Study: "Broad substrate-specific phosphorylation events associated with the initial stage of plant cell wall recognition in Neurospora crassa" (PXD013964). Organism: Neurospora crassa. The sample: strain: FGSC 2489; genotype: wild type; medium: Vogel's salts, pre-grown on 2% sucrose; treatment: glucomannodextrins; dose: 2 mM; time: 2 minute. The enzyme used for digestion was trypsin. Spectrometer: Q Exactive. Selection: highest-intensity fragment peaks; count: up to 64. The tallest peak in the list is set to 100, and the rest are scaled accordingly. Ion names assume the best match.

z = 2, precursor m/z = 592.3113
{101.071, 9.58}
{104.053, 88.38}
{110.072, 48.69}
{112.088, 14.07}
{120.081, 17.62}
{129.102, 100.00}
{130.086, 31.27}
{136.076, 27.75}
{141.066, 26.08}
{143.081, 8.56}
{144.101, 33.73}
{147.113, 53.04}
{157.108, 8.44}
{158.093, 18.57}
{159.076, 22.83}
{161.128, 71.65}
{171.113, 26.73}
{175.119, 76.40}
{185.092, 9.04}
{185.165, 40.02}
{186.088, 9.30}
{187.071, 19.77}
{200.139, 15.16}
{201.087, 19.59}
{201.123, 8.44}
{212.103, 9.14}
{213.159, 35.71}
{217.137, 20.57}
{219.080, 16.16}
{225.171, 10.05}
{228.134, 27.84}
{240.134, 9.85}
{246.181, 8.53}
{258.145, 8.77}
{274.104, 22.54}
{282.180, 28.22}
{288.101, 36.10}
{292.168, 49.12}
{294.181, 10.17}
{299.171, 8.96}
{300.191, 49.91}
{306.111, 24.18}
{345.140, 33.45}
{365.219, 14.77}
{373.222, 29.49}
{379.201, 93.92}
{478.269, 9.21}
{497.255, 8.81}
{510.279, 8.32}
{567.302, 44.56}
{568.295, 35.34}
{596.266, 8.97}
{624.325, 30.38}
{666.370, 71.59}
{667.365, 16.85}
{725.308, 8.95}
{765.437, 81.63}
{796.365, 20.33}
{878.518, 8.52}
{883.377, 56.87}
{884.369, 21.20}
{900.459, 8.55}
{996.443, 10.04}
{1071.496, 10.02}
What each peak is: 175.12 y1+; 373.22 y3+; 510.28 y4+; 567.30 y5+; 666.37 y6+; 765.44 y7+; 878.52 y8+; 306.11 b3+; 157.11 y1-H2O+; 158.09 y1-NH3+; 288.10 b3-H2O+; 104.05 imm. M; 110.07 imm. H; 112.09 imm. R-NH3
Interpretation: SSMIVVGHPTR
Est. probability: 0.90
Also possible: none found
Monoisotopic mass: 1182.6179 Da; Precursor mass error: -8.3 ppm; Share of listed intensity explained: 31%; Backbone bonds with an ion: 7 of 10; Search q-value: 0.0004; Taxon: Neurospora crassa; Measured neutral mass: 1182.608 Da; Residues the ladder does not order: S1-M3, P9-T10